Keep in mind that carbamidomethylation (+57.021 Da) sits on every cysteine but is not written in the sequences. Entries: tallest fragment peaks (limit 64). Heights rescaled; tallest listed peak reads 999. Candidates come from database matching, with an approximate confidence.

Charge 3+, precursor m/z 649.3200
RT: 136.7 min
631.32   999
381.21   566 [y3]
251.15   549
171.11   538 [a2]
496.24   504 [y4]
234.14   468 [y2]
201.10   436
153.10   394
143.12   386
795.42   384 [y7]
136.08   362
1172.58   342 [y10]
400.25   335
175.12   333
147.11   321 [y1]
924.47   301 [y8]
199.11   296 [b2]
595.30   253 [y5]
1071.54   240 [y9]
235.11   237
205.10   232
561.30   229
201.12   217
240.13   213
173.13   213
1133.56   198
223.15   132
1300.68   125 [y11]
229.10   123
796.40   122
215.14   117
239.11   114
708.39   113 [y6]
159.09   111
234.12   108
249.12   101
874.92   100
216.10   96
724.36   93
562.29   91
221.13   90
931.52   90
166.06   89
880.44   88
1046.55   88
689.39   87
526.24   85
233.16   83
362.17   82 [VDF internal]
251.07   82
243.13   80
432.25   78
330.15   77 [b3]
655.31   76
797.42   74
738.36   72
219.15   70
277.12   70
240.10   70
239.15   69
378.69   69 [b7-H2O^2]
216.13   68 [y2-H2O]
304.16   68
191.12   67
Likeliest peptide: TPMTSQKTFESLVDFSK
Match confidence: 99%
Chemical formula: C86H136N20O29S; Calculated monoisotopic mass: 1944.9503 Da; Precursor mass error: -6.2 ppm; Backbone bonds with an ion: 13 of 16; Order not fixed by the main ion series: T1-P2, T4-Q6

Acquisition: Sample: Homo sapiens. Experimental condition: material: colon mucosa biopsy (sigmoid); clinical group: ulcerative colitis (non-inflamed tissue); method: nanoLC C18, Q Exactive Plus, positive DDA, label-free. Protease: trypsin. For these spectra the fragmentation method was HCD.